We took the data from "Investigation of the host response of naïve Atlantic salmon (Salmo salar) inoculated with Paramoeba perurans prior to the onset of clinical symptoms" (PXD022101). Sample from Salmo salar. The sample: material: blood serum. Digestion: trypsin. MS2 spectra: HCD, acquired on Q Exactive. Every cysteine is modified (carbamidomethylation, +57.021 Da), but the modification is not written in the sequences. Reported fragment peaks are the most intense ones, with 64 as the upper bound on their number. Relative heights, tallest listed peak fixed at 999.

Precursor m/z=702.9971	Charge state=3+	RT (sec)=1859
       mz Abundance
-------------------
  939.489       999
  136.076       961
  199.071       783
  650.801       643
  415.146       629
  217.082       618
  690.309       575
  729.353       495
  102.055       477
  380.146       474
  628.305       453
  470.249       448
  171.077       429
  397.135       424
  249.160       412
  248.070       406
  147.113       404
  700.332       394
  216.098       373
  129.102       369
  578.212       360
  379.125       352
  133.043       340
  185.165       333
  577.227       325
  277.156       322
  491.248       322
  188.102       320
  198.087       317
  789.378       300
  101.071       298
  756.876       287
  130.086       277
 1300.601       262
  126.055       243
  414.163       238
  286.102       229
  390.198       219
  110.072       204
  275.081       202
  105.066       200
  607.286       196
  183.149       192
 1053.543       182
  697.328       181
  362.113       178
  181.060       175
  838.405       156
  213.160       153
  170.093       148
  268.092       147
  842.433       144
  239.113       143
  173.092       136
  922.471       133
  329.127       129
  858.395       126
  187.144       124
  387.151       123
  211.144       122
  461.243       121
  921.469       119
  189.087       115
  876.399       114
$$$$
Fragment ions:
101.071,a1
102.055,immonium E
110.072,immonium H
129.102,y1-H2O
130.086,y1-NH3
133.043,immonium C(cam)
136.076,immonium Y
147.113,y1
183.149,internal-PL-CO
185.165,internal-LV-CO
188.102,a2
189.087,internal-SE-CO
198.087,b2-H2O
199.071,b2-NH3
211.144,internal-PL
213.160,internal-LV
216.098,b2
217.082,internal-SE
239.113,internal-TH
248.070,internal-SC
249.160,internal-YL-CO
275.081,internal-CN
277.156,internal-YL
286.102,b3-NH3
362.113,internal-SCN
380.146,internal-SEY
390.198,y3
414.163,b4-H2O
415.146,b4-NH3
461.243,y8-H2O²⁺
470.249,y8²⁺
491.248,y4
577.227,b5-H2O
578.212,b5-NH3
607.286,y10²⁺
628.305,y5
650.801,y11²⁺
690.309,b6-H2O
697.328,precursor-NH3³⁺
700.332,y12²⁺
729.353,y6
756.876,y13²⁺
789.378,b7-H2O
838.405,y14²⁺
842.433,y7
922.471,y8-NH3
939.489,y8
1300.601,y11
Leading candidate: QSSEYLVSCNPLTHTNEK (confident, 99%)
Chemical formula: C88H139N25O33S
Mass error: +0.3 ppm
Share of listed intensity explained: 84%
Cleavages seen: 13 of 17
Observed mass: 2105.969 Da